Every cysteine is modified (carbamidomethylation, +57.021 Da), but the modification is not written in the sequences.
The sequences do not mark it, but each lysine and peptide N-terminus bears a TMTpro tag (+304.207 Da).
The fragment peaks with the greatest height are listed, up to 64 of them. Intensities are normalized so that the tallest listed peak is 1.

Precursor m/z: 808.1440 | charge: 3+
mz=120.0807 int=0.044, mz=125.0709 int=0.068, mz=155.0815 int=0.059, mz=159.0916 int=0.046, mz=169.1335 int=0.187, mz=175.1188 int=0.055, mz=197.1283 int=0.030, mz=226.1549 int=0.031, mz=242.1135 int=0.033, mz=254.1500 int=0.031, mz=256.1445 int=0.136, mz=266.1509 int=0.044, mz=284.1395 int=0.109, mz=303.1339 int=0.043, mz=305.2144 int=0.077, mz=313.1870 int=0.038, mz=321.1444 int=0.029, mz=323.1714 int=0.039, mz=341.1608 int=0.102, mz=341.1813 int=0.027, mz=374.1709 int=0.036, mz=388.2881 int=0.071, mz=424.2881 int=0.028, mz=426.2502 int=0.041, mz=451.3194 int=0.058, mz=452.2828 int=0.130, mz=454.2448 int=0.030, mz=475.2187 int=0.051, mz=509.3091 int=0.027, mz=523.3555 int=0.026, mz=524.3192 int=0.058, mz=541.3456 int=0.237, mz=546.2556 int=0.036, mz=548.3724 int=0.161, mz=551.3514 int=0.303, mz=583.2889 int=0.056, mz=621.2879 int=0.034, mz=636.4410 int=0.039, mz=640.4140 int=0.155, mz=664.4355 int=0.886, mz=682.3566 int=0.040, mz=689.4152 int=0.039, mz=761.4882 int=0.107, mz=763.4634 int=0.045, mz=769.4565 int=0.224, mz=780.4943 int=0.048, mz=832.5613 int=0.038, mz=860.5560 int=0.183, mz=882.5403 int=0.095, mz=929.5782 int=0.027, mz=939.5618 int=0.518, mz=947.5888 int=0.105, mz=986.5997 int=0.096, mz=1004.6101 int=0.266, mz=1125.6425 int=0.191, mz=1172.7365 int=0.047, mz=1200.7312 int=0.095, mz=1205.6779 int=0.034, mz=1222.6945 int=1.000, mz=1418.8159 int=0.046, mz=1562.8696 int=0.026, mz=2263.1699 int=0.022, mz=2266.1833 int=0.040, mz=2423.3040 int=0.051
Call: FVLPVSGPVPWGIEVPGVIR (high, 99%)
Elemental formula: C111[13C]7H185N25[15N]2O27 | Calculated monoisotopic mass: 2421.4109 Da | Precursor error: -0.3 ppm | Intensity explained: 85% | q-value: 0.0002 | Order not shown by the fragments: P8-V9, P16-I19
Assignments: 120.0807 F immonium | 155.0815 internal-GP | 159.0916 W immonium | 169.1335 internal-PV-CO | 175.1188 y1 | 197.1283 internal-PV | 242.1135 internal-SGP | 254.1500 internal-GPV | 256.1445 internal-PW-CO | 284.1395 internal-PW | 305.2144 intact tag | 341.1608 internal-PWG | 341.1813 internal-PVSG | 424.2881 a1 | 452.2828 b1 | 454.2448 internal-PWGI | 523.3555 a2 | 524.3192 y5-NH3 | 541.3456 y5 | 551.3514 b2 | 583.2889 internal-PWGIE | 636.4410 a3 | 640.4140 y6 | 664.4355 b3 | 682.3566 internal-PWGIEV | 761.4882 b4 | 769.4565 y7 | 832.5613 a5 | 860.5560 b5 | 882.5403 y8 | 929.5782 b6-H2O | 939.5618 y9 | 947.5888 b6 | 986.5997 b7-H2O | 1004.6101 b7 | 1125.6425 y10 | 1172.7365 a9 | 1200.7312 b9 | 1205.6779 y11-NH3 | 1222.6945 y11 | 1418.8159 y13 | 1562.8696 y15

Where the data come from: The sample was taken from Rattus norvegicus. The sample: material: hippocampus; time: aged (70 weeks old at start); tmt mix: ethanol gavage and water gavage rats; fraction: 1. Digestion protease: trypsin. What were the spectra measured on? Q Exactive HF.